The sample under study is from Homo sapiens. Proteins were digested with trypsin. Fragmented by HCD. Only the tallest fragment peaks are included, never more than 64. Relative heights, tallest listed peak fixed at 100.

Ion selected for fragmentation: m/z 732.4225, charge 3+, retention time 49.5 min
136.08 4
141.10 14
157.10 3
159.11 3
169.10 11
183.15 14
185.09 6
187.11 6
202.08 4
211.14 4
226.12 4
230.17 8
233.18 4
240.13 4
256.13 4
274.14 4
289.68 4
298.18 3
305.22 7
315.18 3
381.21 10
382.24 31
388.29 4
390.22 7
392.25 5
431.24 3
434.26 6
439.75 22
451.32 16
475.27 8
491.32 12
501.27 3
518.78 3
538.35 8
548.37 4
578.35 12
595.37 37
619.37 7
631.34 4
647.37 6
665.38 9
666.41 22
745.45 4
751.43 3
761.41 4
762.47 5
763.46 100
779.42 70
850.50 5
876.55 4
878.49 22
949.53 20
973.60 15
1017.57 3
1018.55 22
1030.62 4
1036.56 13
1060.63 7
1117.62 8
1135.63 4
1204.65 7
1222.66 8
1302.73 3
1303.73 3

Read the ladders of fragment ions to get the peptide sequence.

Since the precursor at m/z 732.4225 has charge 3+, its neutral mass is 2194.246 Da.

y ladder as read from the C-terminus, with water plus a proton (19.018) as the base:
y1 451.32: +432.30 = K(+304.21)
y2 538.35: +87.03 = S
y3 595.37: +57.02 = G
y4 666.41: +71.04 = A
y5 763.46: +97.05 = P
y6 876.55: +113.09 = L/I
y7 973.60: +97.05 = P
y8 1060.63: +87.03 = S
Subtracting the last y ion from MH+: 1134.62 = a stretch of undetermined residues

b-ion ladder, read starting at the N-terminus, from a single proton (1.007):
b1 392.25: +391.24 = S with the terminal +304.21
b2 491.32: +99.07 = V
b3 578.35: +87.03 = S
b4 665.38: +87.03 = S
b5 779.42: +114.04 = N
b6 878.49: +99.07 = V
b7 949.53: +71.04 = A
b8 1036.56: +87.03 = S
b9 1135.63: +99.07 = V
b10 1222.66: +87.03 = S

Match = (tmtpro)-SVSSNVASVSPIPAGSK(tmtpro), mass (calc.) = 2194.245 Da. The masses do not tell L from I, so that choice is not read from the ladders.

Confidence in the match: 99%
Fragment ions:
451.32 y1+
538.35 y2+
595.37 y3+
666.41 y4+
763.46 y5+
382.24 y5++
876.55 y6+
973.60 y7+
1060.63 y8+
392.25 b1+
491.32 b2+
578.35 b3+
665.38 b4+
779.42 b5+
878.49 b6+
949.53 b7+
1036.56 b8+
1135.63 b9+
1222.66 b10+
289.68 y3-NH3++
745.45 y5-H2O+
647.37 b4-H2O+
761.41 b5-H2O+
1018.55 b8-H2O+
1117.62 b9-H2O+
1204.65 b10-H2O+
751.43 a5+
850.50 a6+
141.10 internal PA-CO
157.10 internal SP-CO
159.11 internal VS-CO
169.10 internal PA
183.15 internal PI-CO
185.09 internal SP
187.11 internal VS
202.08 internal SN
211.14 internal PI
226.12 internal PAG
256.13 internal VSS-H2O
274.14 internal VSS
298.18 internal SPI
305.22 whole tag